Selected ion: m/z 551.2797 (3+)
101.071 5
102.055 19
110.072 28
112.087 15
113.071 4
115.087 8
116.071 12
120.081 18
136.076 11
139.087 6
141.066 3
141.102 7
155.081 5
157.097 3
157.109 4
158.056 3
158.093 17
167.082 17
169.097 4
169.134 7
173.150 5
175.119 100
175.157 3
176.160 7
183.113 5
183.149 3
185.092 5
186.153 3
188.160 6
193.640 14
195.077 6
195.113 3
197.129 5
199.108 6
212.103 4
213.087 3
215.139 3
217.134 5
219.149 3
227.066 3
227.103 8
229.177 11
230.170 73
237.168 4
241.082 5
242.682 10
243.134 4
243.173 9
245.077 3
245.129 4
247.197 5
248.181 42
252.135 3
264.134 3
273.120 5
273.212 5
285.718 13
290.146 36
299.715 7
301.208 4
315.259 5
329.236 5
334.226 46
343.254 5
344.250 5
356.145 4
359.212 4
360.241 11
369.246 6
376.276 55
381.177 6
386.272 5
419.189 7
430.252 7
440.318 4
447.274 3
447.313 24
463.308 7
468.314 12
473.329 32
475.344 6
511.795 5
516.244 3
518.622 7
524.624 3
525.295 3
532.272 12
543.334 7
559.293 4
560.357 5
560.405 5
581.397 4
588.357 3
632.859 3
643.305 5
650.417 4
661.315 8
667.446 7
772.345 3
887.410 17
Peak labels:
  175.119 y1
  290.146 y2
  419.189 y3
  532.272 y4
  661.315 y5
  887.410 y7
  386.272 b1
  193.640 b1^2+
  243.173 b2^2+
  299.715 b3^2+
  157.109 y1-H2O
  158.093 y1-NH3
  273.120 y2-NH3
  643.305 y5-H2O
  772.345 y6-H2O
  468.314 b2-NH3
  581.397 b3-NH3
  667.446 b4-H3PO4
  334.226 b4-H3PO4^2+
  447.274 b6-H3PO4^2+
  511.795 b7-H3PO4^2+
  632.859 b9-H3PO4^2+
  518.622 parent-H3PO4^3+
  356.145 int PEE
  102.055 immonium E
  112.087 immonium R-NH3
  230.170 tag ion
Match: (tmt)-RVLS(ph)PEELEDR [99%]
Monoisotopic mass: 1650.8181 Da; Mass error: -0.5 ppm; Matched intensity: 44%; Bonds covered: 9 of 10; From protein: Chromodomain-helicase-DNA-binding protein 1-like (CHD1L, Q86WJ1)

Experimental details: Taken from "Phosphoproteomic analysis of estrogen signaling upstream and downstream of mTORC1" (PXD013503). Source organism: Homo sapiens. Sample details: strain: MCF-7; material: cells; mixed conditions: estrogen; estrogen plus rapamycin. The spectra were recorded on Q Exactive.